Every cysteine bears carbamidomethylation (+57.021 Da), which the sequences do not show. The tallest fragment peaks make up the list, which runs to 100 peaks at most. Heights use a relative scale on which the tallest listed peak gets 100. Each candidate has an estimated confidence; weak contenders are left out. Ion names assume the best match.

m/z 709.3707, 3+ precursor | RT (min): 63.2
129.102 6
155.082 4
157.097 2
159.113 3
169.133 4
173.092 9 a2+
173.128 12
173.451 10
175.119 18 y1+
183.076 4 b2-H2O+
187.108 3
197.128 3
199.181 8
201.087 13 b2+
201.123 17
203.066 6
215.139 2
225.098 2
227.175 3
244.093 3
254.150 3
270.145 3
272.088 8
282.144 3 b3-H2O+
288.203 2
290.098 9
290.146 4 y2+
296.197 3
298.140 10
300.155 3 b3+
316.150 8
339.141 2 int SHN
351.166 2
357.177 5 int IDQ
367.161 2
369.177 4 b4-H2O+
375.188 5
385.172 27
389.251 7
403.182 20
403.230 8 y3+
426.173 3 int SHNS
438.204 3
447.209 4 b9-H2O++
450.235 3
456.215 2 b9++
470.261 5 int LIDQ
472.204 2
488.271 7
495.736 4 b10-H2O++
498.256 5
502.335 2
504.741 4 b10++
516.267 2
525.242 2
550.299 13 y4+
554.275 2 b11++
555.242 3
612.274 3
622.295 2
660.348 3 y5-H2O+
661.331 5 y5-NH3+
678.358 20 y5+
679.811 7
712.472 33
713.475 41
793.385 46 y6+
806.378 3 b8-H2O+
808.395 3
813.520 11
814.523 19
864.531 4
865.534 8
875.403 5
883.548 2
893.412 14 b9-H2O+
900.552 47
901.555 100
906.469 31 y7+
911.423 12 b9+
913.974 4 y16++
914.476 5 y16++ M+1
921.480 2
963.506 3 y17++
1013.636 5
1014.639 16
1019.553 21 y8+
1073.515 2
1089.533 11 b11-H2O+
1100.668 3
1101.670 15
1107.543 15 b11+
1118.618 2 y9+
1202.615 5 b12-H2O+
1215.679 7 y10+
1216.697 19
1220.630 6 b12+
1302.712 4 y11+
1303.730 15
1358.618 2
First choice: EAVSVSHNSPVLIDQFLDR
Confidence in the match: confident
Not ruled out: none
Modified residues: none; Theoretical neutral mass: 2125.0804 Da; Error: +4.6 ppm; Explained intensity: 36%; Bond coverage: 13 of 18; Source protein: Carbamoyl phosphate synthase large chain (carB, A0AA86E1A4); Taxon: Sulfurospirillum multivorans; Order not shown by the fragments: E1-A2, S4-N8
Probably mixed in: ISDSISTPLLTLR, charge 2, m/z 708.41; its peaks: 201.123 b2+, 288.203 y2+, 316.150 b3+, 389.251 y3+, 403.182 b4+, 502.335 y4+, 516.267 b5+, 712.472 y6+, 813.520 y7+, 900.552 y8+, 1013.636 y9+, 1100.668 y10+

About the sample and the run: Species listed for the study: Sulfurospirillum multivorans and Sulfurospirillum cavolei NBRC 109482. The sample was digested using trypsin. Acquisition details: instrument Orbitrap Fusion, fragmentation HCD.